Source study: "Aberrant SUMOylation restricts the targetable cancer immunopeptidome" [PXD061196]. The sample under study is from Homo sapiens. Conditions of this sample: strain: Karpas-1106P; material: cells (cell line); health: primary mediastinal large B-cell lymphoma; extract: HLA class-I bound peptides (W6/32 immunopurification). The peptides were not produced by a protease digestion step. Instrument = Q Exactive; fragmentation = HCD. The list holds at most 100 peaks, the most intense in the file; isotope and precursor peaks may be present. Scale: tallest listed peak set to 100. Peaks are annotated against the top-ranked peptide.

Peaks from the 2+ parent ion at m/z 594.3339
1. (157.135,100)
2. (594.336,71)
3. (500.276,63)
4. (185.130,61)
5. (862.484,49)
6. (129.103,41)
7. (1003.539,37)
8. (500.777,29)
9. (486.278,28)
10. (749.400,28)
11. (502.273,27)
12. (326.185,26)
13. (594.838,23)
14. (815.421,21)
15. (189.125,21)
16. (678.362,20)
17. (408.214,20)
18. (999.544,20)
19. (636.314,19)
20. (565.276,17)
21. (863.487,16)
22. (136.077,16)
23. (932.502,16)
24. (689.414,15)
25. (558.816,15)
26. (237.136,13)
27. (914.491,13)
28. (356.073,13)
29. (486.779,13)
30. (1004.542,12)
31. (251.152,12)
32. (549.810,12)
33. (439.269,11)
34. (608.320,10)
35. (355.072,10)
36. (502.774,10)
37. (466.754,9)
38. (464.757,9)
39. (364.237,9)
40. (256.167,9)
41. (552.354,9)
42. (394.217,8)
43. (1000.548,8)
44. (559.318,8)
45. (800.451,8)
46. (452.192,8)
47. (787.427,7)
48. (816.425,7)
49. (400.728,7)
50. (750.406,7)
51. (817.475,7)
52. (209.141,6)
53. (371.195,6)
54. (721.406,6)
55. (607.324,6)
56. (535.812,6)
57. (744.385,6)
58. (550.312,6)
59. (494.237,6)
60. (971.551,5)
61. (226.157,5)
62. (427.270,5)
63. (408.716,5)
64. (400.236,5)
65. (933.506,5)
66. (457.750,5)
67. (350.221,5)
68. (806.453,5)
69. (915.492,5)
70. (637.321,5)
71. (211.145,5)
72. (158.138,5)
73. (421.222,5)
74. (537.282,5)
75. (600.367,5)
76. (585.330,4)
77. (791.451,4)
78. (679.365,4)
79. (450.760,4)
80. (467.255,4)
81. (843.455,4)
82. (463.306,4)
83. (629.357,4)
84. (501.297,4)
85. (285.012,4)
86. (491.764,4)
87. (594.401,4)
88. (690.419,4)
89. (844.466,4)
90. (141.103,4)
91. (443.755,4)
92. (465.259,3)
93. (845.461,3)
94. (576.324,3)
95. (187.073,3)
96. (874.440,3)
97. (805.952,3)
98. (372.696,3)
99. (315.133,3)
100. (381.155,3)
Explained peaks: 189.125: y2 +VA | 326.185: y3 +H | 439.269: y4 +I | 552.354: y5 +I | 689.414: y6 +H | 817.475: y7 +Q | 932.502: y8 +D | 466.754: y8++ | 1003.539: y9 +A | 502.273: y9++ | 558.816: y10++ +L | 185.130: b2 +AL | 256.167: b3 +A | 371.195: b4 +D | 636.314: b6 +QH | 749.400: b7 +I | 862.484: b8 +I | 999.544: b9 +H | 500.276: b9++ | 549.810: b10++ +V | 800.451: y7-NH3 | 400.728: y7-NH3++ | 914.491: y8-H2O | 457.750: y8-H2O++ | 491.764: b9-NH3++ | 157.135: a2 | 608.320: a6 | 721.406: a7 | 971.551: a9 | 585.330: parent-H2O++ | 594.336: parent++ | 187.073: internal-AD | 209.141: internal-HV-CO | 237.136: internal-HV | 251.152: internal-HI | 315.133: internal-ADQ | 350.221: internal-IHV | 364.237: internal-HII | 381.155: internal-DQH | 452.192: internal-ADQH | 463.306: internal-IIHV | 494.237: internal-DQHI | 501.297: internal-HIIH | 158.138: a2 M+1 | 467.255: y8++ M+1 | 500.777: b9++ M+1 | 502.774: y9++ M+1 | 550.312: b10++ M+1 | 559.318: y10++ M+1 | 594.838: parent++ M+1 | 637.321: b6 M+1 | 690.419: y6 M+1 | 750.406: b7 M+1 | 863.487: b8 M+1 | 915.492: y8-H2O M+1 | 933.506: y8 M+1 | 1000.548: b9 M+1 | 1004.542: y9 M+1
Shortlist:
  ALADQHIIHVA (prob. 0.99)
PTMs: none | Matched intensity: 72% | Cleavages seen: 10 of 10 | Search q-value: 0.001 | From protein: Probable E3 ubiquitin-protein ligase HERC3 (HERC3, Q15034) | Position in protein: 80-90 | Protein's organism: Homo sapiens